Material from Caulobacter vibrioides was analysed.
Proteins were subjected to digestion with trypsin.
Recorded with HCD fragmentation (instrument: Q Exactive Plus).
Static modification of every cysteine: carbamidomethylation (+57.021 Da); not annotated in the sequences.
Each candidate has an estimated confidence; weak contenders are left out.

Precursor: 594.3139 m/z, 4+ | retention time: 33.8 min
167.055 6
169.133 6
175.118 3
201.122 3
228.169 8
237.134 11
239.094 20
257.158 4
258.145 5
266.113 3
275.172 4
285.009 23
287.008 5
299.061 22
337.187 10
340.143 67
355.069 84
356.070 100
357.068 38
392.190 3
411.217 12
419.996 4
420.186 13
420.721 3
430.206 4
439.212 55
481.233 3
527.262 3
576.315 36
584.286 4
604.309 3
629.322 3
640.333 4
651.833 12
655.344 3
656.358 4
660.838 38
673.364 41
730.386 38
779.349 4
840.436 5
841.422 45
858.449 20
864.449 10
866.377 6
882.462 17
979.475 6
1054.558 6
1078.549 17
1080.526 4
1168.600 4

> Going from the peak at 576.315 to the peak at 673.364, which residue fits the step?
A difference of 97.049 is observed; it matches proline (P), residue mass 97.053.

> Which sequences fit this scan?
MAHVPEGGSLVKNPVQGPPGFQK
How sure: very high, 99%

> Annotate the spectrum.
340.143: b(3), 439.212: b(4), 841.422: y(8)-NH3, 673.364: y(6), 660.838: b(13)++, 730.386: y(7), 576.315: y(5), 858.449: y(8), 1078.549: b(11), 411.217: a(4), 651.833: b(13)-H2O++, 237.134: internal HV, 337.187: y(6)++, 228.169: internal VK, 979.475: b(10), 1054.558: y(10), 866.377: b(9), 258.145: y(2)-NH3, 275.172: y(2), 779.349: b(8), 640.333: y(12)-NH3++, 430.206: internal PGFQ, 1168.600: y(11), 201.122: internal SL, 481.233: b(10)-H2O++, 527.262: internal PPGFQ

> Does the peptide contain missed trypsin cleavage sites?
1, namely after K12.

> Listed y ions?
y2, y5, y6, y7, y8, y10 and y11.

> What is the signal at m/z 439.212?
At m/z 439.212: b(4), corresponding to the first 4 residues (MAHV), charge 1+.